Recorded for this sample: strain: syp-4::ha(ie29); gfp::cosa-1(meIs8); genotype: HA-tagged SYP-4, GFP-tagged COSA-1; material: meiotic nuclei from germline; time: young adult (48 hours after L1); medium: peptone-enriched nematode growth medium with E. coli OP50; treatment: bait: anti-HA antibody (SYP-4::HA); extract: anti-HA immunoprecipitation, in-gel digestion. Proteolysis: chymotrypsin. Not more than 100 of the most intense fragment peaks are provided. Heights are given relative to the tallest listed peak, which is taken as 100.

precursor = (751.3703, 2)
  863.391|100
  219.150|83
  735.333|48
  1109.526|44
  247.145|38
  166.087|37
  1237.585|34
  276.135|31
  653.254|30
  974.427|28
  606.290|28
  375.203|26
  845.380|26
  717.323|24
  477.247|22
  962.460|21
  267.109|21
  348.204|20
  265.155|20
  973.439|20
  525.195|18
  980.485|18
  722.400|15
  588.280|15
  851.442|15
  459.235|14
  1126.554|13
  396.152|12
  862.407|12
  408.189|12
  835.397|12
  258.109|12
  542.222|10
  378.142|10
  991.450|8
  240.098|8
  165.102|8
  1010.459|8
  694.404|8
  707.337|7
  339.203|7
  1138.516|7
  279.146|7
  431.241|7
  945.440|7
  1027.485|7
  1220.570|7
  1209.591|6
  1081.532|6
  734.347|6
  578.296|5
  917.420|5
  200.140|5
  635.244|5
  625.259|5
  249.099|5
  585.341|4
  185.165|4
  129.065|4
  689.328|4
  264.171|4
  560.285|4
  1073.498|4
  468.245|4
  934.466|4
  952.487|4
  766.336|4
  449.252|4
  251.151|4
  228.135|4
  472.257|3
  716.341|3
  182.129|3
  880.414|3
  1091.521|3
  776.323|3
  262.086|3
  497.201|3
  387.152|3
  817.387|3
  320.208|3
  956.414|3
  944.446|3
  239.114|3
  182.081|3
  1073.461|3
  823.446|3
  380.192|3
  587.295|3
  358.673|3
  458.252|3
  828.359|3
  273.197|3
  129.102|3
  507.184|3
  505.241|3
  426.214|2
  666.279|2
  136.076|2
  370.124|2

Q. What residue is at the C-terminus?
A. Phenylalanine, written F.

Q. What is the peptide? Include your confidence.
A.
- VFQPIHEEEQVF, probability 0.99

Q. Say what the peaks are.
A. [(166.09, "y1"), (219.15, "a2"), (247.15, "b2"), (265.16, "y2"), (339.20, "int QPI"), (348.20, "int PIH"), (375.20, "b3"), (378.14, "int HEE-H2O"), (380.19, "int IHE"), (387.15, "int EEQ"), (396.15, "int HEE"), (472.26, "b4"), (477.25, "int PIHE"), (525.20, "int HEEE"), (585.34, "b5"), (606.29, "int PIHEE"), (694.40, "a6"), (722.40, "b6"), (735.33, "int PIHEEE"), (823.45, "a7"), (851.44, "b7"), (952.49, "a8"), (980.49, "b8"), (1081.53, "a9"), (1091.52, "b9-H2O"), (1109.53, "b9"), (1209.59, "a10"), (1220.57, "b10-NH3"), (1237.59, "b10")]